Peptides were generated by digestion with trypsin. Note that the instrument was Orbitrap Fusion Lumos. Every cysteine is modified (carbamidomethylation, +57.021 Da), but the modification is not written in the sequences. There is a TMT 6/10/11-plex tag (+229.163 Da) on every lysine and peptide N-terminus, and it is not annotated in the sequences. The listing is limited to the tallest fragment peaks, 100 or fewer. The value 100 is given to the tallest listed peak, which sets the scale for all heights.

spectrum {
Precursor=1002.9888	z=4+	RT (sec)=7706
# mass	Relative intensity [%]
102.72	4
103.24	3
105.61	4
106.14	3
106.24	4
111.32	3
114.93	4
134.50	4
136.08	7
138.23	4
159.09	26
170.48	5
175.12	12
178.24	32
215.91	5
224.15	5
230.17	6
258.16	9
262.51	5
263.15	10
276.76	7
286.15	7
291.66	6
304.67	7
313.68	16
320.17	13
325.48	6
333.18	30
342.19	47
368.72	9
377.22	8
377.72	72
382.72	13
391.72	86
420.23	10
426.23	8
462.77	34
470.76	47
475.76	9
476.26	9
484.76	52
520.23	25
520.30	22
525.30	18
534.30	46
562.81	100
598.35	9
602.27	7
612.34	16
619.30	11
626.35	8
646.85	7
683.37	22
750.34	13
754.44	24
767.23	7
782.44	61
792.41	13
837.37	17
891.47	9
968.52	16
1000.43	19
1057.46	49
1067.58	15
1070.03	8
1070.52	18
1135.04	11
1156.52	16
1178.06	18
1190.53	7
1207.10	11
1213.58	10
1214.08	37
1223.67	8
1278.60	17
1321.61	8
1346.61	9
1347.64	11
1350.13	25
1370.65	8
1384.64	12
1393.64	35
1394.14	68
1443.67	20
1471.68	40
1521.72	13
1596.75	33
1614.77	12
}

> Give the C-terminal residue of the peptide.
That is arginine (R).

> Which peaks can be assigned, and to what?
175.12 (y1) | 520.23 (y4) | 619.30 (y5) | 750.34 (y6) | 837.37 (y7) | 1000.43 (y8) | 1057.46 (y9) | 1156.52 (y10) | 1370.65 (y12) | 1596.75 (y14) | 1070.03 (y19(2+)) | 1178.06 (y21(2+)) | 1213.58 (y22(2+)) | 1321.61 (y24(2+)) | 1350.13 (y25(2+)) | 1393.64 (y26(2+)) | 1471.68 (y28(2+)) | 525.30 (b3) | 263.15 (b3(2+)) | 626.35 (b4) | 313.68 (b4(2+)) | 683.37 (b5) | 342.19 (b5(2+)) | 782.44 (b6) | 391.72 (b6(2+)) | 968.52 (b7) | 484.76 (b7(2+)) | 1067.58 (b8) | 534.30 (b8(2+)) | 562.81 (b9(2+)) | 1223.67 (b10) | 612.34 (b10(2+)) | 792.41 (b14(2+)) | 1207.10 (b22(2+)) | 286.15 (y2-NH3) | 602.27 (y5-NH3) | 1384.64 (y26-H2O(2+)) | 304.67 (b4-H2O(2+)) | 333.18 (b5-H2O(2+)) | 382.72 (b6-H2O(2+)) | 475.76 (b7-H2O(2+)) | 646.85 (b11-H2O(2+)) | 754.44 (a6) | 136.08 (imm. Y) | 159.09 (imm. W) | 230.17 (intact tag) | 476.26 (b7-H2O(2+) isotope) | 1070.52 (y19(2+) isotope) | 1394.14 (y26(2+) isotope)

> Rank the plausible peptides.
#1 GTHTGVWVGVSGSEASEALSRDPETLVGYSMVGCQR	near certain, 99%